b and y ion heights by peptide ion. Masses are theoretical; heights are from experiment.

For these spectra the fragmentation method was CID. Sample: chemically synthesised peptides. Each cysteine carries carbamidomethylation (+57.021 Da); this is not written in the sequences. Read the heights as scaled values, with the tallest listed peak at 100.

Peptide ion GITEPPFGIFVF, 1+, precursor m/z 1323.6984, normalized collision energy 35
595.309; 2 (b6) | 742.377; 7 (b7) | 799.398; 5 (b8) | 826.450; 2 (y7) | 912.483; 31 (b9) |
923.503; 100 (y8) | 1052.545; 4 (y9) | 1059.551; 21 (b10) | 1153.593; 4 (y10) | 1158.619; 62 (b11)

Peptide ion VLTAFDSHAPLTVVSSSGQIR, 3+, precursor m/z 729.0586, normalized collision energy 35
288.203; 12 (y2) | 416.262; 10 (y3) | 417.227; 6 (y8(2+)) | 466.762; 2 (y9(2+)) | 473.283; 100 (y4) |
517.285; 2 (y10(2+)) | 532.313; 2 (b5) | 560.315; 58 (y5) | 573.828; 2 (y11(2+)) | 576.806; 8 (b11(2+)) |
622.354; 6 (y12(2+)) | 627.330; 27 (b12(2+)) | 647.340; 67 (b6) | 657.872; 4 (y13(2+)) | 676.864; 71 (b13(2+)) |
734.379; 15 (y7) | 769.918; 62 (y15(2+)) | 813.430; 13 (b16(2+)) | 827.431; 4 (y16(2+)) | 833.448; 73 (y8) |
856.946; 17 (b17(2+)) | 871.431; 4 (b8) | 885.457; 6 (b18(2+)) | 900.966; 4 (y17(2+)) | 932.516; 12 (y9) |
936.484; 4 (y18(2+)) | 942.468; 4 (b9) | 949.486; 35 (b19(2+)) | 987.008; 13 (y19(2+)) | 1006.028; 33 (b20(2+)) |
1033.564; 4 (y10) | 1039.521; 4 (b10) | 1152.605; 8 (b11) | 1253.652; 6 (b12) | 1352.721; 8 (b13)

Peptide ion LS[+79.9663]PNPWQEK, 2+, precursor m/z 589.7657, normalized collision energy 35
276.155; 7 (y2) | 281.090; 34 (b2) | 344.177; 2 (y5(2+)) | 401.198; 7 (y6(2+)) | 404.214; 8 (y3) |
449.725; 92 (y7(2+)) | 492.185; 26 (b4) | 533.224; 18 (y8(2+)) | 687.346; 47 (y5) | 775.317; 3 (b6) |
801.389; 10 (y6) | 898.442; 100 (y7) | 903.376; 5 (b7) | 1032.419; 6 (b8) | 1065.440; 2 (y8)

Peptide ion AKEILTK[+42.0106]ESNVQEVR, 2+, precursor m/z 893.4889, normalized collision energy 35
274.187; 7 (y2) | 329.182; 5 (b3) | 403.230; 11 (y3) | 442.266; 10 (b4) | 480.741; 1 (y8(2+)) |
531.289; 27 (y4) | 555.350; 17 (b5) | 616.318; 2 (y10(2+)) | 628.348; 3 (b11(2+)) | 630.357; 15 (y5) |
656.398; 10 (b6) | 672.859; 2 (y11(2+)) | 729.402; 3 (y12(2+)) | 744.400; 23 (y6) | 756.899; 1 (b13(2+)) |
793.923; 2 (y13(2+)) | 806.433; 1 (b14(2+)) | 826.503; 30 (b7) | 831.432; 67 (y7) | 857.970; 3 (y14(2+)) |
955.546; 25 (b8) | 960.474; 76 (y8) | 1042.578; 13 (b9) | 1130.580; 55 (y9) | 1156.621; 9 (b10) |
1231.628; 100 (y10) | 1255.689; 27 (b11) | 1344.712; 50 (y11) | 1383.748; 12 (b12) | 1457.796; 17 (y12) |
1512.790; 14 (b13) | 1586.838; 10 (y13) | 1611.859; 16 (b14)